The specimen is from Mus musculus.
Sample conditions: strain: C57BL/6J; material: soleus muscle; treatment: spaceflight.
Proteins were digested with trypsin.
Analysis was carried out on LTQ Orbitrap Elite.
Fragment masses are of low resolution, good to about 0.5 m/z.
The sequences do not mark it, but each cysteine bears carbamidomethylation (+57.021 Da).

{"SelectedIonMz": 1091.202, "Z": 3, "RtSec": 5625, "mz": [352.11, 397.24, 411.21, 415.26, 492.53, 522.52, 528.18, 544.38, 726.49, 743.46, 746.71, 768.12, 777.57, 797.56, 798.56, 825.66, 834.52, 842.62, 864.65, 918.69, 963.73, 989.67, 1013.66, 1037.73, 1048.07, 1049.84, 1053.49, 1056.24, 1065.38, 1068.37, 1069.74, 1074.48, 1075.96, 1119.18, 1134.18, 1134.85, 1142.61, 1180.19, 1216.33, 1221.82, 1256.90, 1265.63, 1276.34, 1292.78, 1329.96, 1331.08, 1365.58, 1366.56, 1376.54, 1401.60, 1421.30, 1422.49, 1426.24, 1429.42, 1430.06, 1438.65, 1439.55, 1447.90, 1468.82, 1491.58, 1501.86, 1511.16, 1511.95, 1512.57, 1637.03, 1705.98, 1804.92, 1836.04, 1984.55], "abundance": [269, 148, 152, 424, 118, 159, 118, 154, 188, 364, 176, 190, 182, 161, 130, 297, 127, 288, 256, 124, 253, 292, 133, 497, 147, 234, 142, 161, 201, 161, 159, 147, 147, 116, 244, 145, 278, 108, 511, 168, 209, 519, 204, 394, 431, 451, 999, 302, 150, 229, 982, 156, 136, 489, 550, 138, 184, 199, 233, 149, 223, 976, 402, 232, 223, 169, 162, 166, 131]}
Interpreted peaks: 522.52 [y4] | 864.65 [y7] | 963.73 [y8] | 1836.04 [y16] | 1265.63 [y22(2+)] | 1329.96 [y23(2+)] | 1365.58 [y24(2+)] | 1429.42 [y25(2+)] | 1511.16 [y26(2+)] | 1053.49 [y27(3+)] | 415.26 [b3] | 743.46 [b6] | 842.62 [b7] | 989.67 [b8] | 1637.03 [b14] | 397.24 [b3-H2O] | 726.49 [b6-NH3] | 1705.98 [b15-H2O]
Peptide matches:
* NHYQAEVFSVNFAESEEAKKVINDFVEK - probable, 90%
Modified residues: none
Calculated monoisotopic mass: 3270.5833 Da
Cleavages seen: 13 of 27
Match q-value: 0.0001
Observed mass: 3270.584 Da